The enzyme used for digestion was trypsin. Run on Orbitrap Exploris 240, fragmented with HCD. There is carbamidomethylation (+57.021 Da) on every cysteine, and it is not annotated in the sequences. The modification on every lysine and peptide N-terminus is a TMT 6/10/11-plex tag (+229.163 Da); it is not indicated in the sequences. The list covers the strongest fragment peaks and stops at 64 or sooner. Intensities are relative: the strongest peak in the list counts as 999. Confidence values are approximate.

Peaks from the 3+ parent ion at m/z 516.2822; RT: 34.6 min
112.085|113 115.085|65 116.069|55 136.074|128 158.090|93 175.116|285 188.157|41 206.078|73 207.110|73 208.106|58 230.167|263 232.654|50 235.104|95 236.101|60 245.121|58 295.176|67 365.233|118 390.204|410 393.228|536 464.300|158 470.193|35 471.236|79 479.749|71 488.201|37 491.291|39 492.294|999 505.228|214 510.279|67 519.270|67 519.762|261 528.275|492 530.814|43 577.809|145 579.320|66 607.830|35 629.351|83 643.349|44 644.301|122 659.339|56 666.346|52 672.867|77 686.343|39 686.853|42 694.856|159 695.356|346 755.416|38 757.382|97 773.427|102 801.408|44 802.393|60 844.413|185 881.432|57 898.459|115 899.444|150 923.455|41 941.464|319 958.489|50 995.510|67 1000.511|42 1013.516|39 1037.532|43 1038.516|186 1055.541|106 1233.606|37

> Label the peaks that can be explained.
492.294 [b2], 393.228 [b1], 528.275 [y10^2+], 390.204 [y4], 941.464 [y9-17], 175.116 [y1], 230.167 [intact tag], 519.762 [y10-17^2+], 505.228 [y5], 1038.516 [y10-17], 844.413 [y8-17], 464.300 [a2], 577.809 [y11^2+], 136.074 [Imm-Y], 644.301 [y6-17], 365.233 [a1], 112.085 [Imm-R-17], 1055.541 [y10], 773.427 [b5], 757.382 [y7-17], 158.090 [y1-17], 471.236 [y9-17^2+], 479.749 [y9^2+], 519.270 [y10-18^2+], 510.279 [prec-18^3+], 579.320 [b8^2+], 245.121 [y2-17], 666.346 [internal-PPSLRD], 958.489 [y9], 643.349 [b10^2+], 1037.532 [y10-18], 755.416 [b5-18], 488.201 [y5-17], 607.830 [b9^2+]

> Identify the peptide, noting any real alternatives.
YVPPSLRDGASR (confidence 0.99)